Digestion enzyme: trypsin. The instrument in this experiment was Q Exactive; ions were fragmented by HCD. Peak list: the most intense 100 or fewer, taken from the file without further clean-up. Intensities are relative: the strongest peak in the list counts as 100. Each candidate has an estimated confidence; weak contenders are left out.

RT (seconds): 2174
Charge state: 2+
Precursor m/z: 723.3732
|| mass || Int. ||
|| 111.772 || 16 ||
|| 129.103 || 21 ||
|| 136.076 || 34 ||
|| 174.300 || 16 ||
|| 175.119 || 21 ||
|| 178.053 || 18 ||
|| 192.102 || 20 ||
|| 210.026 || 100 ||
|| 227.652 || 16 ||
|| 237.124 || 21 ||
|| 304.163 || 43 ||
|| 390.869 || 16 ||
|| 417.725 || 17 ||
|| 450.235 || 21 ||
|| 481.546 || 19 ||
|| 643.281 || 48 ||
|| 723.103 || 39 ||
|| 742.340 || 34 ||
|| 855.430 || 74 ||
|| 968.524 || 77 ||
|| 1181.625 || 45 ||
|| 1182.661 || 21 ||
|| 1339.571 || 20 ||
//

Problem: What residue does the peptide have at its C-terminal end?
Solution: That is arginine (R).

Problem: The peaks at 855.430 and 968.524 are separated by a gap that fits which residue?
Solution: A residue mass of 113.084, that of leucine or isoleucine (L/I), matches the observed gap of 113.094.

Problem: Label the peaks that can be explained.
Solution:
y1 +R	175.119
y2 +E	304.163
y5 +SHD	643.281
y6 +V	742.340
y7 +L	855.430
y8 +I	968.524
y11 +GGV	1181.625
a2	237.124
immonium Y	136.076

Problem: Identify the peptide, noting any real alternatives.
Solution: YTGGVILVSHDER
Chance of being right: 99%

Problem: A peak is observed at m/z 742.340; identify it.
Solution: The annotation at m/z 742.340 is y6, which stands for the last 6 residues (VSHDER), charge 1+.